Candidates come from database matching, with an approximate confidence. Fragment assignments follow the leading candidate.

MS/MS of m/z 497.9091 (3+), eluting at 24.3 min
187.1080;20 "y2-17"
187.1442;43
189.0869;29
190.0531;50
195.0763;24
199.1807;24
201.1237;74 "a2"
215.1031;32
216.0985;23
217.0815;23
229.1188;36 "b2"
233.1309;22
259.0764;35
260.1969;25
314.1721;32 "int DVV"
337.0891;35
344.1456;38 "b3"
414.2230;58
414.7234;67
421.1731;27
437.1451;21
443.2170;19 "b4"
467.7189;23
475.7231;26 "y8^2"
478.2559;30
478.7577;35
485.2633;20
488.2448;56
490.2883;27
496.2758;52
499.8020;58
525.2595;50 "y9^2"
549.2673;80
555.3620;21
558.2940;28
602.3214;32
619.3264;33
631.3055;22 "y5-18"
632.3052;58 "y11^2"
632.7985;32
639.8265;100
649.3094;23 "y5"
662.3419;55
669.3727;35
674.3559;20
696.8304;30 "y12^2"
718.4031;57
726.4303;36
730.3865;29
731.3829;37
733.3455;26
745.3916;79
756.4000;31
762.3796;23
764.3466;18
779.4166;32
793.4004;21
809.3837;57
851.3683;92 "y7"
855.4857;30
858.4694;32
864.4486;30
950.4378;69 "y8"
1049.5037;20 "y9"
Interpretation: VEDVVVSDEC[Carbamidomethyl]RGK
Confidence in the match: 0.99
Mods: carbamidomethylation on C10; Chemical formula: C60H102N18O24S; Monoisotopic mass: 1490.7035 Da; Precursor mass error: +1.3 ppm; Share of listed intensity explained: 25%; Bonds covered: 7 of 12; From protein: Glucosamine 6-phosphate N-acetyltransferase (GNPNAT1, Q96EK6); Protein positions: 119-131; Precursor neutral mass: 1490.705 Da; Residues the ladder does not order: S7-D8, E9-K13

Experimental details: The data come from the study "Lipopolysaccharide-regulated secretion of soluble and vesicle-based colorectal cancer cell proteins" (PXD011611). The specimen is from Homo sapiens. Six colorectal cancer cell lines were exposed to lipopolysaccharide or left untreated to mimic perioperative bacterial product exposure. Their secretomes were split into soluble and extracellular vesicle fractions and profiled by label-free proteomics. Sample conditions: health: colorectal cancer. Peptides were generated by digestion with trypsin. MS/MS on Q Exactive, fragmentation by HCD.